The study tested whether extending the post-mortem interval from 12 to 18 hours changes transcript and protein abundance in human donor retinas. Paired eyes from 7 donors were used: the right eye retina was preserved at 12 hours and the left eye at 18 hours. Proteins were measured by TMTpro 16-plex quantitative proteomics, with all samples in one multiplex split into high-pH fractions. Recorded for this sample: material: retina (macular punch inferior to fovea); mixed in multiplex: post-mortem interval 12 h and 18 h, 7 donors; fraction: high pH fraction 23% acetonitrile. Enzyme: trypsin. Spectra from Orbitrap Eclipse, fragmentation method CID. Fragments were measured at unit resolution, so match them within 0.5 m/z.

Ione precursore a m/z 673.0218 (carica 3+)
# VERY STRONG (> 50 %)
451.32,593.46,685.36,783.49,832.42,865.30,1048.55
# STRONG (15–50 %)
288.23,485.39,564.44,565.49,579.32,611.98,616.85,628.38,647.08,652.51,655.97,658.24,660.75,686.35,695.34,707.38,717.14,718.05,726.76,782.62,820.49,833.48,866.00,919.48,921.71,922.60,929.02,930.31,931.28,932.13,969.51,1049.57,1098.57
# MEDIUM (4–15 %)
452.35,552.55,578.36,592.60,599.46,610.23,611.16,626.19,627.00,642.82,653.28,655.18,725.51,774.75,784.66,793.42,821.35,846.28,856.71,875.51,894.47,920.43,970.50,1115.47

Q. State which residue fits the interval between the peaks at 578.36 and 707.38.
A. The interval measures 129.02 and matches glutamate (E), residue mass 129.04.

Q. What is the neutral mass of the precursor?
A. Taking the proton mass 1.00728 off the m/z and then multiplying by 3 gives 2016.044 Da.

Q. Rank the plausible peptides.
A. [+304.2071]-C[+57.0215]LELVEHFGPNELR
Est. probability: 0.99

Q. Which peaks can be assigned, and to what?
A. 288.23: y2 | 485.39: y8^2 | 578.36: b2 | 593.46: b7^2 | 599.46: y10^2 | 628.38: y5 | 655.97: y11^2 | 685.36: y6 | 686.35: y6 iso1 | 695.34: b9^2 | 707.38: b3 | 820.49: b4 | 821.35: b4 iso1 | 832.42: y7 | 833.48: y7 iso1 | 865.30: b12^2 | 919.48: b5 | 920.43: b5 iso1 | 969.51: y8 | 970.50: y8 iso1 | 1048.55: b6 | 1049.57: b6 iso1 | 1098.57: y9

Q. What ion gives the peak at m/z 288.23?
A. Ion: y2. m/z: 288.23. Corresponds to the last 2 residues (LR), charge 1+.

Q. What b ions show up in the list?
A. b2, b3, b4, b5, b6, b7, b9 and b12.